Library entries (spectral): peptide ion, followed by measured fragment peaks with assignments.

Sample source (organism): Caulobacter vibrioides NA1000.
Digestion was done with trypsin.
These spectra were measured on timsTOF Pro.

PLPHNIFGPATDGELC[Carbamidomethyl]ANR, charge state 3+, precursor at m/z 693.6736
349.1639 182 internal-PHN
360.1985 203 y(3)
424.7444 101
462.2468 139 internal-LPHN
518.2285 151 y(9)++
520.2300 623 y(4)
559.3066 160
573.3085 106 b(11)++
573.8149 140 b(11)++ M+1
602.2701 332 y(11)++
621.7932 96
622.2884 227
622.3272 114
630.8217 141 b(12)++
633.3143 740 y(5)
644.3865 90 a(6)
659.8405 97
666.3334 156 internal-PHNIFG
672.3851 611 b(6)
762.3638 195 y(6)
819.3897 999
819.4529 358 b(7)
820.0634 264
876.4689 177
876.4721 562 b(8)
934.4006 539 y(8)
973.5284 244 b(9)
1016.5729 249 a(10)
1035.4514 531 y(9)
1044.5602 604 b(10)
1106.4895 337 y(10)
1185.5269 134 y(11)-H2O
1203.5398 612 y(11)
1216.6135 105
1260.5632 431 y(12)
1445.7020 312
1850.8575 190 y(17)-H2O
1868.8646 210 y(17)
2060.9941 411
2080.0171 468
Chance of being right: 0.99